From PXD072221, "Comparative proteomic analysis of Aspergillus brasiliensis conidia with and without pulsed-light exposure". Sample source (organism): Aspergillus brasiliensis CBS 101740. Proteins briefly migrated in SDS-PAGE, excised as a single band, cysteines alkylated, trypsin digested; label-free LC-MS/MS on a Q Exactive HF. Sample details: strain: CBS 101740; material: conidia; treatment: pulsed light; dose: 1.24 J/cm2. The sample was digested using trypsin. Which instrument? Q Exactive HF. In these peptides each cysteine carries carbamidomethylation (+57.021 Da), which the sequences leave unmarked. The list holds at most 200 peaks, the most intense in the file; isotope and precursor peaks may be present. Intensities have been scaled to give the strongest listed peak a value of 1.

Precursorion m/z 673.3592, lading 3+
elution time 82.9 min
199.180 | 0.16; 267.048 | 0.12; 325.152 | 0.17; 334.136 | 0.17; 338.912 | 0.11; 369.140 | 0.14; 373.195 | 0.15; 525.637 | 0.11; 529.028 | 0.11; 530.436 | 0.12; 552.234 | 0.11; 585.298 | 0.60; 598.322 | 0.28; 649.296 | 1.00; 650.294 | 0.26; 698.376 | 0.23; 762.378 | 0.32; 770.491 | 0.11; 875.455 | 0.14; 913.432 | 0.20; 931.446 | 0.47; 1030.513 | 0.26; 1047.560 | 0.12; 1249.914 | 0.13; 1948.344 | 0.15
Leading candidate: QAGEVIFADVLLLPNGM(ox)SK
How sure: 90%
Also possible: n/a
Modified residues: oxidation on M17
Calculated mass: 2017.0554 Da
Bond coverage: 7 of 18
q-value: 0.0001
Taxon: Aspergillus brasiliensis
Neutral mass: 2017.056 Da
Stretches of unproven order: Q1-I6, F7-D9, N15-K19
Fragment assignments: y6 (649.296), y6-CH4SO (585.298), b9 (931.446), y7 (762.378), b6 (598.322), y6 M+1 (650.294), b10 (1030.513), y7-CH4SO (698.376), b9-H2O (913.432), y6^2 (325.152), internal-FAD (334.136), y8 (875.455), b4-NH3 (369.140), y5 (552.234)